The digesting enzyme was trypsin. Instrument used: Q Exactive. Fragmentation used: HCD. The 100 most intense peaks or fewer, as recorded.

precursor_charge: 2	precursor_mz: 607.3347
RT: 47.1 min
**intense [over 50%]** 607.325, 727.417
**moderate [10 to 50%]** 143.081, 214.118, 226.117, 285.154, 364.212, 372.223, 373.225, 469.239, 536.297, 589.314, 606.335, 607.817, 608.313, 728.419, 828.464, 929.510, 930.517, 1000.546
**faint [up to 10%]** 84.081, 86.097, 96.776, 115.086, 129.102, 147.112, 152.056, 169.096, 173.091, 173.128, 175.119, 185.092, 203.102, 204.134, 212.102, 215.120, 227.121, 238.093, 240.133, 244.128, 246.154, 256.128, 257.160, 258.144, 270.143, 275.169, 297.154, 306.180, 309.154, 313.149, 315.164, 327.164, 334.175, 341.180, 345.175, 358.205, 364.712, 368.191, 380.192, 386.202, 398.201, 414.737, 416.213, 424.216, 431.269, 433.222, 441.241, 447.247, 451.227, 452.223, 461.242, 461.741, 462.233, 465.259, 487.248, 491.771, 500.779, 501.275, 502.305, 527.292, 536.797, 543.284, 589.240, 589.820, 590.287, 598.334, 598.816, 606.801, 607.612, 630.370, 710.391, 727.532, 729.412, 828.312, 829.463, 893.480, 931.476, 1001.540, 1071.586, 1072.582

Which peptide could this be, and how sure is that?
AAAATTPQAK(+57.02)AR 0.90

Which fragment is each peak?
a_2 at 115.086 | b_2 at 143.081 | internal-AT at 173.091 | y_1 at 175.119 | internal-TT-18 at 185.092 | internal-TT at 203.102 | b_3 at 214.118 | b_3 13C at 215.120 | internal-PQ at 226.117 | internal-PQ 13C at 227.121 | internal-AAT at 244.128 | y_2 at 246.154 | a_4 at 257.160 | b_4 at 285.154 | internal-PQA at 297.154 | internal-TPQ-18 at 309.154 | internal-AAAT at 315.164 | internal-TPQ at 327.164 | internal-AATT at 345.175 | a_5 at 358.205 | y_6(2+) at 364.212 | y_6(2+) 13C at 364.712 | b_5-18 at 368.191 | b_5 at 386.202 | internal-TPQA at 398.201 | y_7(2+) at 414.737 | y_3 at 431.269 | y_8(2+) at 465.259 | b_6-18 at 469.239 | b_6 at 487.248 | y_9-18(2+) at 491.771 | y_9(2+) at 500.779 | y_4 at 502.305 | y_10-18(2+) at 527.292 | y_10(2+) at 536.297 | y_10(2+) 13C at 536.797 | prec-18(2+) at 598.334 | prec-17(2+) at 598.816 | y_5 at 630.370 | y_6-17 at 710.391 | y_6 at 727.417 | y_6 13C at 728.419 | y_7 at 828.464 | y_7 13C at 829.463 | y_8 at 929.510 | y_8 13C at 930.517 | y_9 at 1000.546 | y_10 at 1071.586 | y_10 13C at 1072.582

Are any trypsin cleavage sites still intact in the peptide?
Zero missed sites.

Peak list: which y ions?
y1, y2, y3, y4, y5, y6, y7, y8, y9 and y10.

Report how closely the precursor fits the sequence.
The calculated m/z equals 607.3360; accordingly, the error equals -2.2 ppm.